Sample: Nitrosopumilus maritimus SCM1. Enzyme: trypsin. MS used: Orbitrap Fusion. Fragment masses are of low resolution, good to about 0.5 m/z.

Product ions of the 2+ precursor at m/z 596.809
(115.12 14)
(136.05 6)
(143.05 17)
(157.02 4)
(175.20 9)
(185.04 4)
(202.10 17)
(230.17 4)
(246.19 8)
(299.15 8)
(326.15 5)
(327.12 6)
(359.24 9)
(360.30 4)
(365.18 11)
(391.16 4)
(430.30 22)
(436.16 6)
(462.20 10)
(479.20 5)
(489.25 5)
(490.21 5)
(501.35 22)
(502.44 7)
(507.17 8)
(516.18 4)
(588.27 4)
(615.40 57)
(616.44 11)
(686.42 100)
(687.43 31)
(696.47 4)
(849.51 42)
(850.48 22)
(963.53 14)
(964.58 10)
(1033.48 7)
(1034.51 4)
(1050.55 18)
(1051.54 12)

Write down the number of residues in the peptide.
Residues: 12.

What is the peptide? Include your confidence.
AASNYANAALAR - 99%

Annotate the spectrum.
m/z 175.20: y1
m/z 246.19: y2
m/z 359.24: y3
m/z 430.30: y4
m/z 501.35: y5
m/z 615.40: y6
m/z 686.42: y7
m/z 849.51: y8
m/z 963.53: y9
m/z 1050.55: y10
m/z 143.05: b2
m/z 230.17: b3
m/z 507.17: b5
m/z 1033.48: y10-NH3
m/z 326.15: b4-H2O
m/z 327.12: b4-NH3
m/z 489.25: b5-H2O
m/z 115.12: a2
m/z 202.10: a3
m/z 479.20: a5
m/z 136.05: imm(Y)
m/z 502.44: y5 iso1
m/z 616.44: y6 iso1
m/z 687.43: y7 iso1
m/z 850.48: y8 iso1
m/z 964.58: y9 iso1
m/z 1034.51: y10-NH3 iso1
m/z 1051.54: y10 iso1

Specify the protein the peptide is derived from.
Branched-chain-amino-acid aminotransferase (ilvE, A9A1W7), residues 158 to 169.

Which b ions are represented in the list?
b2, b3 and b5.

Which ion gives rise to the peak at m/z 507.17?
For m/z 507.17, the assignment is b5: the first 5 residues (AASNY), charge 1+.